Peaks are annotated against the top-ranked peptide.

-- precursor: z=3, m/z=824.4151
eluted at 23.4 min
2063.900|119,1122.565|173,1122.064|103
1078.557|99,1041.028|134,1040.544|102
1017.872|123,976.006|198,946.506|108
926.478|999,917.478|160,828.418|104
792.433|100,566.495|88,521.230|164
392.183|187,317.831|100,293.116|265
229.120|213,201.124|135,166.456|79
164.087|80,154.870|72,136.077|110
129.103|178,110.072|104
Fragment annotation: 946.506 y8; 828.418 y14++; 926.478 y16++ +PV; 976.006 y17++ +V; 1040.544 y18++ +E; 1122.064 y19++ +Y; 229.120 b2 +VE; 392.183 b3 +Y; 521.230 b4 +E; 917.478 y16-H2O++; 201.124 a2; 293.116 internal EY; 110.072 immonium H; 136.077 immonium Y; 1122.565 y19++ isotope
ID: VEYEVPVVTGEHWTKSTPQER (90%)
Modified residues: none
Chemical formula: C110H167N29O36
Precursor mass error: +4.3 ppm
Intensity explained: 73%
Bonds covered: 6 of 20
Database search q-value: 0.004
Protein: Uncharacterized protein (C3Y92_05085, A0A4P6HZ48)
Protein positions: 26-46
Specificity: one end was not made by the enzyme
Stretches of unproven order: V1-E2, P6-V7, V8-W13, T14-R21

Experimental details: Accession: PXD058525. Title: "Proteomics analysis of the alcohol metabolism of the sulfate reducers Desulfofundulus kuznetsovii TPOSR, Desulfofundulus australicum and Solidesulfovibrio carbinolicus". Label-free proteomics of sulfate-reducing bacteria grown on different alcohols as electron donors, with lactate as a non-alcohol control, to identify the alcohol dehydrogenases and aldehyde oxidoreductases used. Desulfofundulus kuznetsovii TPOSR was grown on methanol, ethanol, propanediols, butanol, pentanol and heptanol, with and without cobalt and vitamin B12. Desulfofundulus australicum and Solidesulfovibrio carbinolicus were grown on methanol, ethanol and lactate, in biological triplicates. Recorded for this sample: material: cells; genotype: wild type; treatment: electron donor: ethanol; dose: 20 mM; medium: sulfate basal medium with cobalt and vitamin B12; time: mid-exponential phase. The sample was digested using trypsin. Spectra were acquired by HCD fragmentation; the instrument was Orbitrap Exploris 480.